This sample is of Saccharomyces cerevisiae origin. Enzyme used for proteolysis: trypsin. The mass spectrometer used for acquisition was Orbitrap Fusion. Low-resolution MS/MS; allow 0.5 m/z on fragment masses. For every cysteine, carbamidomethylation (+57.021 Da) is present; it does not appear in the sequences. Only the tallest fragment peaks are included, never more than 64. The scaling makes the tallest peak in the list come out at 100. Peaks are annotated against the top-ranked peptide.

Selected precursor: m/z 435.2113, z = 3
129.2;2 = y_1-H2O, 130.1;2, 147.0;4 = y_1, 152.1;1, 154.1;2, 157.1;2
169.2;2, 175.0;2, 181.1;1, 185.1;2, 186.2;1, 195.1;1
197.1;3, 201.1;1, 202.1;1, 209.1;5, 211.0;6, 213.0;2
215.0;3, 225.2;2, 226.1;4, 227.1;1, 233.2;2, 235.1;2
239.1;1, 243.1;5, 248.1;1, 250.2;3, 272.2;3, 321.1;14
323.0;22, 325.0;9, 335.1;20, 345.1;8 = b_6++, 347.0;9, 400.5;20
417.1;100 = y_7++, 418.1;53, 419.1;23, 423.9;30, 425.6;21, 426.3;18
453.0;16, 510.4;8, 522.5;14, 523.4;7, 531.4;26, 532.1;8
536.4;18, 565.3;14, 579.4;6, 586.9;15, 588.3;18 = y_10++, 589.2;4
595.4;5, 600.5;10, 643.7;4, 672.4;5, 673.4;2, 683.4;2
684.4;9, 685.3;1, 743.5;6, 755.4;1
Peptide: QMPDESLENIK (0.85); none of these (0.15)
Precursor error: -0.4 ppm
Bond coverage: 4 of 10
Source protein: ELMO family protein LMO1 (LMO1, Q07799)
Measured neutral mass: 1302.612 Da
Residues whose order the peaks leave open: M2-D4, E5-S6, L7-I10